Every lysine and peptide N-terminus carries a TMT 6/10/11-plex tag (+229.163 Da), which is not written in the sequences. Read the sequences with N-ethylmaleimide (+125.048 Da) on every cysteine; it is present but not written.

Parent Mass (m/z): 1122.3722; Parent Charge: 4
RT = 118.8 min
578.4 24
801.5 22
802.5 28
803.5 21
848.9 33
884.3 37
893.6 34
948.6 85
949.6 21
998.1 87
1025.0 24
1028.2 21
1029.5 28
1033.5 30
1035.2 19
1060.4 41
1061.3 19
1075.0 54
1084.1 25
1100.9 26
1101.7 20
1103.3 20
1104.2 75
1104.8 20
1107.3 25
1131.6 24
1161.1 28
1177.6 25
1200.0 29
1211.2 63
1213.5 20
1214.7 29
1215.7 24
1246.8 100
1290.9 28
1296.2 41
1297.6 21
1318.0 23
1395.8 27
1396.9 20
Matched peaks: 578.4: y(3) +AMK; 893.6: y(6) +ISD; 1177.6: y(9) +GNI; 1290.9: y(10) +I; 1211.2: y(19)++; 1246.8: y(20)++ +A; 1296.2: y(21)++ +V; 1395.8: y(23)++ +AQ; 802.5: b(3) +QSK; 848.9: b(11)++; 884.3: b(12)++ +A; 948.6: b(13)++ +Q; 998.1: b(14)++ +V; 1033.5: b(15)++ +A; 1084.1: b(16)++ +T; 1028.2: b(23)+++; 1131.6: b(17)-H2O++; 1104.2: y(17)++ or b(25)+++; 1161.1: y(18)++ or b(27)+++
Proposed sequence: QSKPVT[Formyl]TPEEIAQVATISANGDKDIGNIISDAMK
Confidence in the match: very low, 15%
Competing matches: QSKPVTT[Formyl]PEEIAQVATISANGDKDIGNIISDAMK, very low, 15%; QS[Formyl]KPVTTPEEIAQVATISANGDKDIGNIISDAMK, very low, 10%
Same sequence; the site is what is uncertain.

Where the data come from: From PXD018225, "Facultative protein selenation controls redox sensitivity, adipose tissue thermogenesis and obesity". The sample was taken from Mus musculus. Digest: trypsin. Fragment spectra were generated by CID and measured on LTQ Orbitrap Velos. Fragment m/z values are accurate only to about 0.5.